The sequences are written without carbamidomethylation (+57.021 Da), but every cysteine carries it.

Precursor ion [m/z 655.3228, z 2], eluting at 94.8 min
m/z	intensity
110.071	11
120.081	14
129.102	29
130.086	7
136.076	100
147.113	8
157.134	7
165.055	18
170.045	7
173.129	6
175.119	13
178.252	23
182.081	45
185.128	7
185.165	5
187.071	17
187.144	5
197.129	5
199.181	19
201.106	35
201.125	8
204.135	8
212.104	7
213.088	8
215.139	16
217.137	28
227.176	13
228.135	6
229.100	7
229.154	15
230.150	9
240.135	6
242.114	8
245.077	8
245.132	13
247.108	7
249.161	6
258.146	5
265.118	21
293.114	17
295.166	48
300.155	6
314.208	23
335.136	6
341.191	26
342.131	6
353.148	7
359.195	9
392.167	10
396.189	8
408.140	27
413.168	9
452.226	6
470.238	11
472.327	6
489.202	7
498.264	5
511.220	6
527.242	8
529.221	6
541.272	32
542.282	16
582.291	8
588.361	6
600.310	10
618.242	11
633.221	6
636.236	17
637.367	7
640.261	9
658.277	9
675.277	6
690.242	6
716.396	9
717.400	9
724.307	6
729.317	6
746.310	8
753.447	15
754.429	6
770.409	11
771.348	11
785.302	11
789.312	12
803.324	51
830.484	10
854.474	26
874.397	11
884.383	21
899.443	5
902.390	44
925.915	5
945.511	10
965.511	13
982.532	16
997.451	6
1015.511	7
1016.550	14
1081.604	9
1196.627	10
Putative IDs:
  MIEDEGAGVILY (confident, 99%)
PTMs: none | Calculated mass: 1308.6272 Da | Explained intensity: 29% | Cleavages seen: 8 of 11 | Measured neutral mass: 1308.631 Da
Peak identities: {"imm Y": 136.076, "y1+": 182.081, "a2+": 217.137, "AGV internal": 228.135, "b2+": 245.132, "y2+": 295.166, "b4+": 489.202, "b5+": 618.242, "b7+": 746.310, "b8+": 803.324, "a9+": 874.397, "b9-H2O+": 884.383, "b9+": 902.390}

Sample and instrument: Sampled organism(s): Moorella thermoacetica ATCC 39073. Recorded for this sample: strain: ATCC 39073. The peptides result from digestion with trypsin. The spectra come from Orbitrap Fusion Lumos, and fragmentation was by HCD.